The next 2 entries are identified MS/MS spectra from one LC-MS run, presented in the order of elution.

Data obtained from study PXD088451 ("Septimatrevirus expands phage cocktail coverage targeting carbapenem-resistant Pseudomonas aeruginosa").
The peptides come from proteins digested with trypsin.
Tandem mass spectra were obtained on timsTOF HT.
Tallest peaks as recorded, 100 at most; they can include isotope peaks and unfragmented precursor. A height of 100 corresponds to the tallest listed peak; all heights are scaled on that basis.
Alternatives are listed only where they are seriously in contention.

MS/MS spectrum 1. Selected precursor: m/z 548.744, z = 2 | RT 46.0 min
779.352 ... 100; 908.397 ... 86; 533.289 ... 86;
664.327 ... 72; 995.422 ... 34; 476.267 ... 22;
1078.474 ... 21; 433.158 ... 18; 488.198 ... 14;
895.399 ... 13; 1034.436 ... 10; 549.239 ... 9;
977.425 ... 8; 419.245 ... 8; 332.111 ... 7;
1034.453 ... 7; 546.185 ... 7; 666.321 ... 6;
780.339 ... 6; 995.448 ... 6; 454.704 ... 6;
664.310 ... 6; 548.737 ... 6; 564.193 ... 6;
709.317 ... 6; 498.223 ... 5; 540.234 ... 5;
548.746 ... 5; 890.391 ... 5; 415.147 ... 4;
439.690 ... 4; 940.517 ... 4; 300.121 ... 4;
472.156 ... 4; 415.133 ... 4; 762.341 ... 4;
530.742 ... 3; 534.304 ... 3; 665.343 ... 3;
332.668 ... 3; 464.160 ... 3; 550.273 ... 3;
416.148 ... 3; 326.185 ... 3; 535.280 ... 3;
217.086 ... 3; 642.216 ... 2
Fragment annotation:
y3 +MLR: 419.245
y4 +G: 476.267
y5 +G: 533.289
y6 +M: 664.327
y6^2+: 332.668
y7 +D: 779.352
y8 +E: 908.397
y8^2+: 454.704
y9 +S: 995.422
y9^2+: 498.223
b4: 433.158
b5 +M: 564.193
y8-H2O: 890.391
y9-H2O: 977.425
b3-H2O: 300.121
b4-H2O: 415.147
b5-H2O: 546.185
precursor-NH3^2+: 540.234
precursor^2+: 548.746
int. SED: 332.111
Sequence: TSEDMGGMLR
ID confidence: high, 99%
Close rivals: none found
Theoretical neutral mass: 1095.4689 Da
Backbone bonds with an ion: 7 of 9

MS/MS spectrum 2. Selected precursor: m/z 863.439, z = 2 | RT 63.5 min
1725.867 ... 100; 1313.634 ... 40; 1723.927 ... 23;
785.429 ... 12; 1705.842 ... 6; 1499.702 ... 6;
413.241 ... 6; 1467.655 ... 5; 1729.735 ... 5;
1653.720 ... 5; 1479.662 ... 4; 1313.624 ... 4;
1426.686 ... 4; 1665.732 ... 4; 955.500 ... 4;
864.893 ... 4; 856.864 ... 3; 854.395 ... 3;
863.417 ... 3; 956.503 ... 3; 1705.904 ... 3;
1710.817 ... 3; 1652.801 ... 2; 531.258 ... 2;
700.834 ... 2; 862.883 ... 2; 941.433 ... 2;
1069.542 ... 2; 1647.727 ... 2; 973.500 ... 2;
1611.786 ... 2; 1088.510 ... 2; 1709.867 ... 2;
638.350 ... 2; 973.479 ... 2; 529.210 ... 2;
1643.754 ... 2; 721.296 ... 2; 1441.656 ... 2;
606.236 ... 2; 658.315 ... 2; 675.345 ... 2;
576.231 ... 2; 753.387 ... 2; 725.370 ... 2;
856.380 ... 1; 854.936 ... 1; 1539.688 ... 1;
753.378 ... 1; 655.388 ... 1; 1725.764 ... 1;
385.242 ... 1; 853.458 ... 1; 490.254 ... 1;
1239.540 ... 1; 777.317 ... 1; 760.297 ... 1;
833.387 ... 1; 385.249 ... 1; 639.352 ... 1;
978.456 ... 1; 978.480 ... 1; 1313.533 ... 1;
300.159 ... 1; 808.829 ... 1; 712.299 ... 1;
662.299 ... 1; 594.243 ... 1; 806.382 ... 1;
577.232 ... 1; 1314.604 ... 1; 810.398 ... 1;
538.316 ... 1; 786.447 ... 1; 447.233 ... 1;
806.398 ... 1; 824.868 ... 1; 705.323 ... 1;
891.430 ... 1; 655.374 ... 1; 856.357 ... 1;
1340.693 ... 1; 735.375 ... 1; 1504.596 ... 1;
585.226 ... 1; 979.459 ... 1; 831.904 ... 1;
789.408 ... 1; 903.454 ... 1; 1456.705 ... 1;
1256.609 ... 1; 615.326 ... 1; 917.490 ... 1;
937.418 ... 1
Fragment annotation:
y4: 447.233
y7 +PQL: 785.429
y9 +GM: 973.479
y10 +D: 1088.510
y13 +PGA: 1313.624
y15 +GE: 1499.702
b4: 413.241
b7 +PGA: 638.350
b8 +D: 753.378
b9 +G: 810.398
b10 +M: 941.433
b8-H2O: 735.375
a4: 385.242
precursor-NH3^2+: 854.936
b7 isotope: 639.352
Sequence: LLGEPGADGMPQLNASR
ID confidence: fairly high, 90%
Close rivals: none found
Theoretical neutral mass: 1724.8516 Da
Backbone bonds with an ion: 7 of 16